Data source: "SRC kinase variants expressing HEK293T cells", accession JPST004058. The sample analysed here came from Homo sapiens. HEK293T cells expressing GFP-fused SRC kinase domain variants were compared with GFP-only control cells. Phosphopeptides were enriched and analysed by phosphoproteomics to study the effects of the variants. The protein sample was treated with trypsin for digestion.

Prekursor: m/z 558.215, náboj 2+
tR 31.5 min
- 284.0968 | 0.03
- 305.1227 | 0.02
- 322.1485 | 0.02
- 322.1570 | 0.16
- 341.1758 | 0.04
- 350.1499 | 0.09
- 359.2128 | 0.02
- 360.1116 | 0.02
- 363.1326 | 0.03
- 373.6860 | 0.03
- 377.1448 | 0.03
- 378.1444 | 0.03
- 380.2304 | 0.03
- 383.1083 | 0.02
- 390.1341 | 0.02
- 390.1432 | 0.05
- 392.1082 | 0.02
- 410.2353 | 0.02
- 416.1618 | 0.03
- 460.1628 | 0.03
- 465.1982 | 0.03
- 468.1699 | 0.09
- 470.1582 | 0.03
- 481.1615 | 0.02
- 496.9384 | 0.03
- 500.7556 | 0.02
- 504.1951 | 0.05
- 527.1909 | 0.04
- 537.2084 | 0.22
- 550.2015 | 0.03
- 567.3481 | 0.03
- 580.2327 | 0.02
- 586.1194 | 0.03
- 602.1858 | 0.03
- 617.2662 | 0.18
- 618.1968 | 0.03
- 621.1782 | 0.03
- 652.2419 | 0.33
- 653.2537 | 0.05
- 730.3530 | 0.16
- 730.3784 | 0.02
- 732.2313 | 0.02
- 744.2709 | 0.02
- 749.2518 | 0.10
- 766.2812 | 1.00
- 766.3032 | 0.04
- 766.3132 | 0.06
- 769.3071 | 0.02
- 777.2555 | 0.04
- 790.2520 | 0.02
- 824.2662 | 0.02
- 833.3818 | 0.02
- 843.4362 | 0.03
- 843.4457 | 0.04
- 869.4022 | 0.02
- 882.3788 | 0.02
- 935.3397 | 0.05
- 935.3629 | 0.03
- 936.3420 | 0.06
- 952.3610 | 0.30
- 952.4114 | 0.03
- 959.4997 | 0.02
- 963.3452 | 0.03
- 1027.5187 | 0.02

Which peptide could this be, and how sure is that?
YWNDFY[+79.9663]K 99%

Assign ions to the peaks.
322.1570 = a2+, 350.1499 = b2+, 377.1448 = internal-NDF, 390.1432 = y2+, 468.1699 = y6-NH3++, 537.2084 = y3+, 652.2419 = y4+, 749.2518 = y5-NH3+, 766.2812 = y5+, 935.3397 = y6-NH3+, 936.3420 = y6-NH3+ isotope, 952.3610 = y6+

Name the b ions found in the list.
b2.

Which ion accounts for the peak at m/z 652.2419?
m/z 652.2419 is assigned as y4+, that is, the last 4 residues (DFYK), charge 1+.